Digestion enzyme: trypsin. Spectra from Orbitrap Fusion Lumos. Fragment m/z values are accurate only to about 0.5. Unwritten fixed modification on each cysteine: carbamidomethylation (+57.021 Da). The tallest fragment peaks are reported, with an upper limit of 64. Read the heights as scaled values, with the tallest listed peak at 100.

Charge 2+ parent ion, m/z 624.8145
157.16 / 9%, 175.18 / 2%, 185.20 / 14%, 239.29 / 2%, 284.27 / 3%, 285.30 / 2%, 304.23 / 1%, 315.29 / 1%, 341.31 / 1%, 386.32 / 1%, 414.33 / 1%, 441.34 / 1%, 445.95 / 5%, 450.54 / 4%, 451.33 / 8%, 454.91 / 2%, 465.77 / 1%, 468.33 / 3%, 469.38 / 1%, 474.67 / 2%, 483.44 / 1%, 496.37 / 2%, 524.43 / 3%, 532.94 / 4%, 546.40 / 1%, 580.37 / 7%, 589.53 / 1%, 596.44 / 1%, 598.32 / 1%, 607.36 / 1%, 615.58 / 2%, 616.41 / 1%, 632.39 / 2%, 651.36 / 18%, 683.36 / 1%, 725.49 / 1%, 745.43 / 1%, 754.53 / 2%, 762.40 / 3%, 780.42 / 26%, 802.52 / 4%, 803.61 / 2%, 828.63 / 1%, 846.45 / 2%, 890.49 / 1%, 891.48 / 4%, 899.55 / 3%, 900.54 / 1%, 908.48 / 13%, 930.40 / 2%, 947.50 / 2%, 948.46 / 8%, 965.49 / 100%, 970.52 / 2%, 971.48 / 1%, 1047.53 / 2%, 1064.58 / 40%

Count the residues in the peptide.
Length: 11 residues.

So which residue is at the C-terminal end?
Arginine [R].

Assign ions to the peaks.
157.16 is a2 or y1-H2O, 185.20 is b2, 284.27 is b3, 445.95 is y7-H2O²⁺, 454.91 is y7²⁺, 532.94 is y9²⁺, 651.36 is y5, 762.40 is y6-H2O, 780.42 is y6, 891.48 is y7-NH3, 908.48 is y7, 948.46 is y8-NH3, 965.49 is y8, 1047.53 is y9-NH3, 1064.58 is y9

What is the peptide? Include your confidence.
1. ALVGQEAEFER (0.99)

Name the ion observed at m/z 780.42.
The peak at m/z 780.42 comes from y6, that is, the last 6 residues (EAEFER), charge 1+.

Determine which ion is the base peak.
m/z 965.49: y8, the last 8 residues (GQEAEFER), charge 1+.